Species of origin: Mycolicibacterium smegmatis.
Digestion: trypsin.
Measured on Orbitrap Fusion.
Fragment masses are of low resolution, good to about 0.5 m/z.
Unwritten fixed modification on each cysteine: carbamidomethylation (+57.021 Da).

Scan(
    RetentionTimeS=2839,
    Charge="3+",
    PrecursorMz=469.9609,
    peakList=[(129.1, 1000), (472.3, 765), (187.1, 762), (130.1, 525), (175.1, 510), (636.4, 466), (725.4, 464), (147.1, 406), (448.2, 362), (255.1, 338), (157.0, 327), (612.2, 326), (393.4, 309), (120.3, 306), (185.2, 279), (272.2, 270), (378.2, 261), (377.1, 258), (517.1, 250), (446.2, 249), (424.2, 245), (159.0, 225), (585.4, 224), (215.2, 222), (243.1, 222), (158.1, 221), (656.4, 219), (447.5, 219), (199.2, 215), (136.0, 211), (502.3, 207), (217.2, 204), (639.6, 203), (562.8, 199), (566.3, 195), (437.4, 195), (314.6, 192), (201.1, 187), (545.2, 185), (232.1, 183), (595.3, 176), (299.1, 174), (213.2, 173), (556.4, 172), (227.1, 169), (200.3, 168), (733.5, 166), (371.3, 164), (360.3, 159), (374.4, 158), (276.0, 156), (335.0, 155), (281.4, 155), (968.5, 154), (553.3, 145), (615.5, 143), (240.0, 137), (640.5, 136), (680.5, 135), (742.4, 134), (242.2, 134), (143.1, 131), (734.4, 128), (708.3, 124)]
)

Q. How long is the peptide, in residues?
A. 14 residues long.

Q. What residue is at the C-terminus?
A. R (arginine).

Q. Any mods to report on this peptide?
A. None to report.

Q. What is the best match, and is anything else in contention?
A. VLKPGGSLAITVPR
Match probability: 99%

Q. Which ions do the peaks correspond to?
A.
157.0	y1-18
175.1	y1
185.2	a2
213.2	b2
272.2	y2
371.3	y3
472.3	y4
585.4	y5
656.4	y6